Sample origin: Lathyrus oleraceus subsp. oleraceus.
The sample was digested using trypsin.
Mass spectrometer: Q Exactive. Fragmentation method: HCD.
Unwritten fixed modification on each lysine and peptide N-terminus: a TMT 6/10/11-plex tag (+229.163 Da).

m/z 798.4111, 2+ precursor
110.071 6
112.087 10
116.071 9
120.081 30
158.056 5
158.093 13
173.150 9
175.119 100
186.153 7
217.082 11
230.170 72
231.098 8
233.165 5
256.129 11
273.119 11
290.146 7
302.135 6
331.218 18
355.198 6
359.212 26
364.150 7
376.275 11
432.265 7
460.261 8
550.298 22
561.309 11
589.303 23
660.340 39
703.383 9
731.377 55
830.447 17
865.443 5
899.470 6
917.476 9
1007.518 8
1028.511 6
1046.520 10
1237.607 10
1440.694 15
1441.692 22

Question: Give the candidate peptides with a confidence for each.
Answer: ETEAAVSEFLDR 99%

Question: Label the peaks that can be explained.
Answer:
- immonium R-NH3, 112.087
- immonium F, 120.081
- y1-NH3, 158.093
- y1, 175.119
- SE internal, 217.082
- cleaved tag, 230.170
- TE internal, 231.098
- y2-NH3, 273.119
- y2, 290.146
- TEA internal, 302.135
- a1, 331.218
- b1, 359.212
- SEF internal, 364.150
- a2, 432.265
- b2, 460.261
- y4, 550.298
- a3, 561.309
- b3, 589.303
- b4, 660.340
- a5, 703.383
- b5, 731.377
- b6, 830.447
- y7, 865.443
- b7-H2O, 899.470
- b7, 917.476
- y9, 1007.518
- b8-H2O, 1028.511
- b8, 1046.520
- y11, 1237.607

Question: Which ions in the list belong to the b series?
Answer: b1, b2, b3, b4, b5, b6, b7 and b8.

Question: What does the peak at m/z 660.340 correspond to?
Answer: The ion observed at m/z 660.340 is b4. It represents the first 4 residues (ETEA), charge 1+.